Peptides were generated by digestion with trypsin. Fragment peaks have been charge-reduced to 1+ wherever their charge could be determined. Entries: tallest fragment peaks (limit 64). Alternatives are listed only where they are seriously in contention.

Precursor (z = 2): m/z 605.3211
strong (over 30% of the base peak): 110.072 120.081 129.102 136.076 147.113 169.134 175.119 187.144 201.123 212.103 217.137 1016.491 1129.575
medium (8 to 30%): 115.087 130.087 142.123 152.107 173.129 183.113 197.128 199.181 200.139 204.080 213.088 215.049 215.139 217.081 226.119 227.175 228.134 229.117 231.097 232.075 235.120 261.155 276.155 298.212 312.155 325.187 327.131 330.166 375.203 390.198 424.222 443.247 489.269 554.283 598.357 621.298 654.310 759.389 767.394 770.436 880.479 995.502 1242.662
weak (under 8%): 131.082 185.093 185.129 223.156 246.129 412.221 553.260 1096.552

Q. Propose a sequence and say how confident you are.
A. LTDILTEYNK
Posterior probability: 0.99

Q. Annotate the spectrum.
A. 129.10 [y1-H2O] | 136.08 [immonium Y] | 187.14 [a2] | 147.11 [y1] | 197.13 [b2-H2O] | 312.16 [b3-H2O] | 330.17 [b3] | 261.16 [y2] | 654.31 [y5] | 424.22 [y3] | 767.39 [y6] | 215.14 [b2] | 130.09 [y1-NH3] | 995.50 [y8] | 880.48 [y7] | 443.25 [b4] | 553.26 [y4] | 1096.55 [y9]